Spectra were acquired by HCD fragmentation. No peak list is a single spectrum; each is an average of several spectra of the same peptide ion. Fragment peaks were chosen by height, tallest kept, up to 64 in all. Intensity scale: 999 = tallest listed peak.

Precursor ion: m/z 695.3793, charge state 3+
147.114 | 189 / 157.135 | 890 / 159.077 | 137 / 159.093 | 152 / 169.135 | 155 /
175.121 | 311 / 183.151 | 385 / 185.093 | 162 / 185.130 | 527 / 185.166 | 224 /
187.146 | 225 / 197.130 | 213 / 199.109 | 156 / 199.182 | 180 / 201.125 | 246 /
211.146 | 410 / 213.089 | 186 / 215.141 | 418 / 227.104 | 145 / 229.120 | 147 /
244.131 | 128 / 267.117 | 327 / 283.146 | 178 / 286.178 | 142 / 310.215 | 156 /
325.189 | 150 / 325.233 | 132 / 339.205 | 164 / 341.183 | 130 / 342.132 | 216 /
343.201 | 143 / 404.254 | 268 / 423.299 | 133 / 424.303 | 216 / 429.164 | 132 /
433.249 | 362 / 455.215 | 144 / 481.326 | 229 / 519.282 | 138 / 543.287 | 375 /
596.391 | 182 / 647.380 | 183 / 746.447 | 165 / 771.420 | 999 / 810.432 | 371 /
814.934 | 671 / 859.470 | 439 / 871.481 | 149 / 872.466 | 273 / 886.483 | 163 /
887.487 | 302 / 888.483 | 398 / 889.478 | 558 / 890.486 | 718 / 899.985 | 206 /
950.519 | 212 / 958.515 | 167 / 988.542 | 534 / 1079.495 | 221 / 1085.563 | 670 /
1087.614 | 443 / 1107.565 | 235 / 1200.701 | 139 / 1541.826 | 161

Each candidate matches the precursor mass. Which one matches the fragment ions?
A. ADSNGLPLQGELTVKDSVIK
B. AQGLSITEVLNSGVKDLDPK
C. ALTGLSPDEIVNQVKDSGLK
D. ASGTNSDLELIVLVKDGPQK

C, i.e. ALTGLSPDEIVNQVKDSGLK. Per candidate, the matched b and y ions number 1 for A, 3 for B, 17 for C and 3 for D.

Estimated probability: 0.99
Ion assignments: 147.114 [y1] | 157.135 [a2] | 185.130 [b2] | 286.178 [b3] | 325.189 [b4-18] | 342.132 [PDE internal] | 343.201 [b4] | 404.254 [y4] | 429.164 [SPDE internal] | 455.215 [PDEI internal] | 519.282 [y5] | 647.380 [y6] | 746.447 [y7] | 771.420 [y14^2] | 814.934 [y15^2] | 871.481 [y16^2] | 899.985 [y17^2] | 950.519 [y18^2] | 988.542 [y9] | 1087.614 [y10] | 1200.701 [y11] | 1541.826 [y14]